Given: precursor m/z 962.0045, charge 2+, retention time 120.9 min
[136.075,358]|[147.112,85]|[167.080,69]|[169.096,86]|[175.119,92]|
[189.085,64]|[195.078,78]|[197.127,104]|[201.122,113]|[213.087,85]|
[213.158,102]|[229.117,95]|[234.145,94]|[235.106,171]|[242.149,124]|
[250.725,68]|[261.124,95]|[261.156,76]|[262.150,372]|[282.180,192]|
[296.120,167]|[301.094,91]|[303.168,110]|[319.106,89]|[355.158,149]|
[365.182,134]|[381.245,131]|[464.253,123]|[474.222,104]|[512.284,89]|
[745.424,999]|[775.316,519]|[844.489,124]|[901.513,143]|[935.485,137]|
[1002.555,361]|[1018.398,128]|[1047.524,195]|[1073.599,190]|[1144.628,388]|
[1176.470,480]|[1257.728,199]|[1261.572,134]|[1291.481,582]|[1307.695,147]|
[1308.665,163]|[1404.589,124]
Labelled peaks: y1 +K (147.112), y2 +S (234.145), y3 +M (365.182), y4 +V (464.253), y7 +PAL (745.424), y8 +V (844.489), y9 +G (901.513), y10 +T (1002.555), y11 +A (1073.599), y12 +A (1144.628), y13 +I (1257.728), b2 +YA (235.106), int PAL (282.180), int C(+57.02)SA-H2O (301.094), int C(+57.02)SA (319.106), int VPAL (381.245), int PALVM (512.284), immonium Y (136.075)
ID: YAIC(+57.02)SAIAATGVPALVMSK
Assignment confidence: 99%
Modified residues: carbamidomethylation on C4
Chemical formula: C85H143N21O25S2
Precursor error: -3.2 ppm
Neutral mass: 1921.994 Da

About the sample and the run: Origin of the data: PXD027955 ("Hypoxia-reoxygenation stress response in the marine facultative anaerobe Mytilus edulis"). organism=Mytilus edulis. Sample conditions: material: digestive gland mitochondria; extract: phosphoprotein enrichment; treatment: normoxic control. Proteolysis: trypsin. Instrument used: Q Exactive.